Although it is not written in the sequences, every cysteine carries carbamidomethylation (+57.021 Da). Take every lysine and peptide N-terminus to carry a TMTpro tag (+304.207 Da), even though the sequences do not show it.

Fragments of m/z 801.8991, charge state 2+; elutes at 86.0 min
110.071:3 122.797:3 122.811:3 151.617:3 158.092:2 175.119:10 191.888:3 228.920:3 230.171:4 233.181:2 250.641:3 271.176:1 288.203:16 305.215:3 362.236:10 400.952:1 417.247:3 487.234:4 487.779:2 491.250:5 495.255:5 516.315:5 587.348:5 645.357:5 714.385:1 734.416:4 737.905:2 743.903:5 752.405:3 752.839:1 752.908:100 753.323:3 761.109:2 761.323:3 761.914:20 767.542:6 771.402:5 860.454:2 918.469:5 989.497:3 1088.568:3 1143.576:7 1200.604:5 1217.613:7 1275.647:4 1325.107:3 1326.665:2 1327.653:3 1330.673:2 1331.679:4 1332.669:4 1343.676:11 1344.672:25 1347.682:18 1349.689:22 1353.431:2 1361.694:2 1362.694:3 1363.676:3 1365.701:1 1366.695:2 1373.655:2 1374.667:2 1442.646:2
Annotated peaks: 175.119 [y1 +R] | 288.203 [y2 +L] | 417.247 [y3 +E] | 516.315 [y4 +V] | 645.357 [y5 +E] | 362.236 [b1 +G] | 587.348 [b3 +PQ] | 734.416 [b4 +F] | 158.092 [y1-NH3] | 271.176 [y2-NH3] | 714.385 [y6-H3PO4] | 771.402 [y7-H3PO4] | 918.469 [y8-H3PO4] | 1143.576 [y10-H3PO4] | 860.454 [b6-H3PO4] | 989.497 [b7-H3PO4] | 1088.568 [b8-H3PO4] | 1217.613 [b9-H3PO4] | 752.908 [p-H3PO4++] | 305.215 [cleaved tag]
Match: GPQFGS(ph)EVELR (0.99)
Modified residues: phosphorylation on S6
Precursor mass error: +3.8 ppm
Intensity explained: 48%
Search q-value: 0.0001
Residues whose order the peaks leave open: P2-Q3, G5-S6

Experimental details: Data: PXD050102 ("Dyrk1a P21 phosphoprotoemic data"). Species sampled: Mus musculus. Whole brains snap-frozen, trypsin-digested, fractionated by solid-phase extraction; phosphopeptides enriched by site-specific antibody immunoaffinity (protein A beads); LC-MS/MS on Orbitrap Fusion. Recorded for this sample: material: whole brain; time: postnatal day 21; extract: phosphopeptide immunoaffinity enrichment. Digestion was done with trypsin. These are HCD spectra acquired on Orbitrap Fusion.